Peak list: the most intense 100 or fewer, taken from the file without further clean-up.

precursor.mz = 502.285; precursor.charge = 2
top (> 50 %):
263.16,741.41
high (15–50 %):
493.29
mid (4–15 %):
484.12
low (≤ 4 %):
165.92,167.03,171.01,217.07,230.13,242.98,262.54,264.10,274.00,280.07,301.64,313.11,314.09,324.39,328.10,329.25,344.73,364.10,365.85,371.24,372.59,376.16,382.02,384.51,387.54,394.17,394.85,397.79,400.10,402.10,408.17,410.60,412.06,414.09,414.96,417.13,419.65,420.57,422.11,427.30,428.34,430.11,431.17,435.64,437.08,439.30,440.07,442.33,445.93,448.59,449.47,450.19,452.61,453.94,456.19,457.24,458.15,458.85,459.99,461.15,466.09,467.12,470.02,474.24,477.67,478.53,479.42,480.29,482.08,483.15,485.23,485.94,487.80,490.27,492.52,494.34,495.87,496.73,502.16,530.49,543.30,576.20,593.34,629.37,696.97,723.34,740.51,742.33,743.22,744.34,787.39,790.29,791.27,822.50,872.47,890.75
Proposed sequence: [TMT6plex]-VVDPTPF [0.90]
Modifications: a TMT 6/10/11-plex tag on the N-terminus
Molecular formula: C45[13C]4H75N8[15N]O13
Measured neutral mass: 1002.555 Da
Residues whose order the peaks leave open: V1-D3, P4-T5, P6-F7
Annotated peaks:
263.16  y2
493.29  precursor-H2O 2+
543.30  b3
741.41  b5
742.33  b5 M+1

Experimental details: Sample source (organism): Rattus norvegicus. Sample conditions: strain: Han Wistar (RjHan:WI); time: 12 weeks on diet; diet: CDAA and CSAA animals mixed in one TMT plex. The digest was prepared with trypsin. Spectra were recorded on Orbitrap Fusion Lumos using CID fragmentation. Fragment tolerance: 0.5 m/z.